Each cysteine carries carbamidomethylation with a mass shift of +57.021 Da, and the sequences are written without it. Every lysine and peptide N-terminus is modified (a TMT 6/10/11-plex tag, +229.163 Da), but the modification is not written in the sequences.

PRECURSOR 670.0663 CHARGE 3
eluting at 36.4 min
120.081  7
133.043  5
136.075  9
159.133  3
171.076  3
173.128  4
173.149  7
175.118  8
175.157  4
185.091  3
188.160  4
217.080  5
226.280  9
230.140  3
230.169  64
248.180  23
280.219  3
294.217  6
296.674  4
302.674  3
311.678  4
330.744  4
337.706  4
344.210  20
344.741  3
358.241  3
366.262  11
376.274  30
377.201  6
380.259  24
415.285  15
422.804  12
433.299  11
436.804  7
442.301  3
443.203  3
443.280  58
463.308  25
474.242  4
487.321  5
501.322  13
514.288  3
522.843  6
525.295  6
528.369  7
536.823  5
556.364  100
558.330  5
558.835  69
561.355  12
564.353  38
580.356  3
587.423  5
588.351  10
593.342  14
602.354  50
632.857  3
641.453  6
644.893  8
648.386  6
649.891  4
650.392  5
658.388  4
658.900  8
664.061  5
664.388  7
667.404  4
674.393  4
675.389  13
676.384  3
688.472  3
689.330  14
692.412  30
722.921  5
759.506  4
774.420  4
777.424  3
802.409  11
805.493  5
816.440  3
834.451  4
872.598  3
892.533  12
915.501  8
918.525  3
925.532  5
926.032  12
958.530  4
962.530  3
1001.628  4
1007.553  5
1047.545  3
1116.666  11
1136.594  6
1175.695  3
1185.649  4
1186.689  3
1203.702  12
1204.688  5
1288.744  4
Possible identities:
1. KTAIEDSIQTSK (prob. 0.99)
Calculated mass: 2007.1821 Da; Bonds covered: 11 of 11; Protein: Sterile alpha motif domain-containing protein 9 (SAMD9, Q5K651); Neutral mass: 2007.177 Da; Order not fixed by the main ion series: none
Peak assignments:
230.169	tag ion
294.217	b1²⁺
337.706	y4-H2O²⁺
344.741	b2²⁺
376.274	y1
380.259	b3²⁺
436.804	b4²⁺
463.308	y2
501.322	b5²⁺
558.835	b6²⁺
564.353	y3
587.423	b1
593.342	b7-H2O²⁺
602.354	b7²⁺
649.891	b8-H2O²⁺
650.392	b8-NH3²⁺
658.900	b8²⁺
664.061	prec-H2O³⁺
664.388	prec-NH3³⁺
674.393	y4-H2O
675.389	y4-NH3
688.472	b2
692.412	y4
722.921	b9²⁺
759.506	b3
805.493	y5
872.598	b4
892.533	y6
1001.628	b5
1007.553	y7
1116.666	b6
1136.594	y8
1175.695	a7
1186.689	b7-NH3
1203.702	b7

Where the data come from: Derived from Homo sapiens. Recorded for this sample: strain: SaOS-2; material: osteosarcoma cells; tmt mix: MST4 overexpression and empty vector control, three replicates each. The protease used was trypsin. Instrument used: Orbitrap Fusion. Fragmentation used: HCD.